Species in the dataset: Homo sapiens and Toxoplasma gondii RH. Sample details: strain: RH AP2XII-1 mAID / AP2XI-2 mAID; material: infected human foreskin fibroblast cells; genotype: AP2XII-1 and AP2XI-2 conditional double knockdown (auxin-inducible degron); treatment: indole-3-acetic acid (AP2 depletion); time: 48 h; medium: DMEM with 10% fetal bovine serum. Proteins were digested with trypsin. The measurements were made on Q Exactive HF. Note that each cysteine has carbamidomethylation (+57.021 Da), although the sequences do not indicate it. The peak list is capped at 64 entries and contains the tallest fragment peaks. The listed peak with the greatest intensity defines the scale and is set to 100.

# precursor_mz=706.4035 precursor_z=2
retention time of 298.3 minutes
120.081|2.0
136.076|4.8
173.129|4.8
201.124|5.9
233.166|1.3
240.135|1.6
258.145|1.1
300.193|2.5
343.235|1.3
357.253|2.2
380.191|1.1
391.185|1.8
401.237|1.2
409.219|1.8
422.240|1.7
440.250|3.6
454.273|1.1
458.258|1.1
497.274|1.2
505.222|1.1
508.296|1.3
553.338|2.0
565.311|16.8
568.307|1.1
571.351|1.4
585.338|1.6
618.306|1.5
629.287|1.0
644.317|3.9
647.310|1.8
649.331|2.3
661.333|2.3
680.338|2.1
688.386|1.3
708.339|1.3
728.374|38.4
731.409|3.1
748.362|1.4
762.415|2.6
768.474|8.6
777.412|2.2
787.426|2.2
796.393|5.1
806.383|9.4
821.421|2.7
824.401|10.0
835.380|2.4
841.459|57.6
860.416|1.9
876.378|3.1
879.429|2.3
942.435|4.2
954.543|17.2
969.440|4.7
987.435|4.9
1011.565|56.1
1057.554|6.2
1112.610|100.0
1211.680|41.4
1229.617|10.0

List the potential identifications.
1) SIVTGILYGVFSR	secure

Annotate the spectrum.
{"y(3) +FSR": 409.219, "y(5) +GV": 565.311, "y(6) +Y": 728.374, "y(7) +L": 841.459, "y(8) +I": 954.543, "y(9) +G": 1011.565, "y(10) +T": 1112.610, "y(11) +V": 1211.680, "b(2) +SI": 201.124, "b(3) +V": 300.193, "b(4) +T": 401.237, "b(5) +G": 458.258, "b(6) +I": 571.351, "b(5)-H2O": 440.250, "b(6)-H2O": 553.338, "a(2)": 173.129, "int. VTG-H2O": 240.135, "int. VTG": 258.145, "imm F": 120.081, "imm Y": 136.076}

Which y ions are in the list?
y3, y5, y6, y7, y8, y9, y10 and y11.

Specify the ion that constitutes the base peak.
What appears at m/z 1112.610 is y(10), namely the last 10 residues (TGILYGVFSR), charge 1+.

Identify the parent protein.
Putative transmembrane protein (BN1205_053110, V4ZCD6, Toxoplasma gondii), residues 191 to 203.

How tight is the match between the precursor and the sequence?
That is an error of +3.8 ppm, since the calculated m/z is 706.4008.